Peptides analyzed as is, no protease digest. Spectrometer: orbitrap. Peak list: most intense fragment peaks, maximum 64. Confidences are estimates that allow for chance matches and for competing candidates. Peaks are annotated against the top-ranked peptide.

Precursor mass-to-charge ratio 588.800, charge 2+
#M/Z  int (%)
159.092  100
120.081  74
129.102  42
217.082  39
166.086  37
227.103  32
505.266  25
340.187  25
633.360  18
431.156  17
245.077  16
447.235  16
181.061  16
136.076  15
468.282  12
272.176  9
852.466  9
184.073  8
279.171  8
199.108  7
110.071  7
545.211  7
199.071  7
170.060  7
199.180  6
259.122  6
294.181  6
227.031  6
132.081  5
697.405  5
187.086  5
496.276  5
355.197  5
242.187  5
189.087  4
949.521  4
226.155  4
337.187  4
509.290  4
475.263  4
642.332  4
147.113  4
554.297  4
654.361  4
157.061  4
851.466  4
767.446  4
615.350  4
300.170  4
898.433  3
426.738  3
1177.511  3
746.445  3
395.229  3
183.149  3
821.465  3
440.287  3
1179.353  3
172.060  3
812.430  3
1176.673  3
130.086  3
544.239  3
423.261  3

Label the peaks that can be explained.
159.09 → Imm-W
120.08 → Imm-F
217.08 → a2
166.09 → y1
227.10 → internal PE
505.27 → y4
340.19 → internal PEL
633.36 → y5
431.16 → b3
245.08 → b2
468.28 → internal LKPE
272.18 → internal WL-CO
279.17 → y2
199.11 → internal PE-CO
355.20 → internal KPE
242.19 → internal LK
226.16 → internal KP
337.19 → internal KPE-H2O
615.35 → y5-H2O
300.17 → internal WL
898.43 → b7
746.45 → y6
544.24 → b4

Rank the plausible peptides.
DEWLKPELF (firm)

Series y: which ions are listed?
y1, y2, y4, y5 and y6.

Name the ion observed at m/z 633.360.
The ion at m/z 633.360 is y5, corresponding to the last 5 residues (KPELF), charge 1+.

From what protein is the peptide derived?
Deoxyribose-phosphate aldolase (DERA, Q9Y315), residues 278 to 286.